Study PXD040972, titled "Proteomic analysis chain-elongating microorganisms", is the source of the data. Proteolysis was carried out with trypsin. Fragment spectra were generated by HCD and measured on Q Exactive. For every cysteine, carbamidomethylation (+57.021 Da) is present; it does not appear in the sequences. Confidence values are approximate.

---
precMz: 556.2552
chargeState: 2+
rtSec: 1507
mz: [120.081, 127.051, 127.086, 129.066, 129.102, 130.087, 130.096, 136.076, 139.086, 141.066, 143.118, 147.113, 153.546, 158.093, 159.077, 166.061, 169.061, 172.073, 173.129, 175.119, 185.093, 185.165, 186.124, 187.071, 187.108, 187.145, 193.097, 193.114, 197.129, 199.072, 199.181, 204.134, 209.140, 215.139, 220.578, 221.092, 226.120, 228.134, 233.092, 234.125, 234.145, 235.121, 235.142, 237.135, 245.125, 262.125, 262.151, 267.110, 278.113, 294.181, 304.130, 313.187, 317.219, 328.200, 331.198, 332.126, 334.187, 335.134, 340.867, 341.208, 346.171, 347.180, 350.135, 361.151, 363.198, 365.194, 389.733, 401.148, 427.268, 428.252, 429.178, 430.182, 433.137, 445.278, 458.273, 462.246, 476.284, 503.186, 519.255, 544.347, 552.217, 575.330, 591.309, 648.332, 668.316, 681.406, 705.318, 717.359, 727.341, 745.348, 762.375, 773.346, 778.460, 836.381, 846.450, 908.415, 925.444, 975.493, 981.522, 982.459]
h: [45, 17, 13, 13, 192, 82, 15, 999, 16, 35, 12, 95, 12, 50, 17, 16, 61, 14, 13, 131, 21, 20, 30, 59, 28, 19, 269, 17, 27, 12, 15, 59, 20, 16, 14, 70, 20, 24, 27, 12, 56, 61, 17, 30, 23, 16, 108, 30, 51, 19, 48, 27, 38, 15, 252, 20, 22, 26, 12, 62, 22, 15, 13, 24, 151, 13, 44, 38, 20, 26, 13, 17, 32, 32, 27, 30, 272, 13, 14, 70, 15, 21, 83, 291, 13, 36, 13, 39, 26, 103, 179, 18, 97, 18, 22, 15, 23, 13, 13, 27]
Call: EGYNGDLTSR - moderate, 80%; else EGYNGDITSR - very low, 15%
The sequence fits with Ile and with Leu.
Measured neutral mass: 1110.496 Da
Peak annotations for the first candidate: 175.119: y1, 262.151: y2, 363.198: y3, 476.284: y4, 591.309: y5, 648.332: y6, 762.375: y7, 925.444: y8, 982.459: y9, 187.071: b2, 350.135: b3, 158.093: y1-NH3, 245.125: y2-NH3, 346.171: y3-NH3, 458.273: y4-H2O, 745.348: y7-NH3, 908.415: y8-NH3, 169.061: b2-H2O, 332.126: b3-H2O, 503.186: b5-H2O, 159.077: a2, 172.073: NG internal, 187.145: LT-CO internal, 193.097: GY-CO internal, 197.129: LT-H2O internal, 215.139: LT internal, 221.092: GY internal, 278.113: YN internal, 335.134: GYN internal, 136.076: imm(Y)